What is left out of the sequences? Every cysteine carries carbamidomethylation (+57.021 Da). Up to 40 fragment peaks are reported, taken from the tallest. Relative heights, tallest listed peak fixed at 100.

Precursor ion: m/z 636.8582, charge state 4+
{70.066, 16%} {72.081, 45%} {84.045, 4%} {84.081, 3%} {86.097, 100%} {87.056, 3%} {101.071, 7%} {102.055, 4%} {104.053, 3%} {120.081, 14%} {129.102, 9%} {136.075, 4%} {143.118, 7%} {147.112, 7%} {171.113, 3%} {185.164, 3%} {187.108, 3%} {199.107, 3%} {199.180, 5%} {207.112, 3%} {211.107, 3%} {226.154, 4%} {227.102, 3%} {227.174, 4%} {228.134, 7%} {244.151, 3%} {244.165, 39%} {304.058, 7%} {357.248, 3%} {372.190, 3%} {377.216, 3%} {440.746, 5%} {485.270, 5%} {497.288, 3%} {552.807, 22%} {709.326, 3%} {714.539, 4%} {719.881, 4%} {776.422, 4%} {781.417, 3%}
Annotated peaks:
- y1, 147.112
- y2, 244.165
- y3, 357.248
- y13^2, 719.881
- y14^2, 776.422
- b2, 228.134
- b4, 485.270
- b7, 781.417
- b8^2, 440.746
- b9^2, 497.288
- y1-H2O, 129.102
- y2-H2O, 226.154
- b2-NH3, 211.107
- internal-AV-CO, 143.118
- internal-AV, 171.113
- internal-EP-CO, 199.107
- internal-LI-CO, 199.180
- internal-EP, 227.102
- internal-LI, 227.174
- internal-NKE, 372.190
- imm(P), 70.066
- imm(V), 72.081
- imm(E-H2O), 84.045
- imm(K-NH3), 84.081
- imm(L/I), 86.097
- imm(N), 87.056
- imm(Q), 101.071
- imm(E), 102.055
- imm(F), 120.081
Possible identities:
#1 LNKEPAQVLINWAAHQGFAVIPK: 90%
Mods: none
Molecular formula: C119H186N32O30
Monoisotopic mass: 2543.4013 Da
Intensity explained: 84%
Bond coverage: 9 of 22
Protein: Oxidoreductase (CNAG_03983, J9VH48)
Position in protein: 235-257
Species: Cryptococcus neoformans
Neutral mass: 2543.404 Da
Residues the ladder does not order: L1-N2, K3-E4, P5-Q7, N11-V20

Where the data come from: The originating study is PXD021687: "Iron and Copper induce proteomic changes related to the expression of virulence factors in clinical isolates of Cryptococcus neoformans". Sample species: Cryptococcus neoformans VNI. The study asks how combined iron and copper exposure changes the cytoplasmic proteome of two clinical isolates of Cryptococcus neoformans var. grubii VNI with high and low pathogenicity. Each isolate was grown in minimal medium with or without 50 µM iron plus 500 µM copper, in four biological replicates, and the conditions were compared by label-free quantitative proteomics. Experimental condition: strain: clinical isolate 2807 (VNI); material: cytoplasmic protein extract of yeast cells; medium: minimal medium. Digested with trypsin. The mass spectrometer used for acquisition was Q Exactive HF.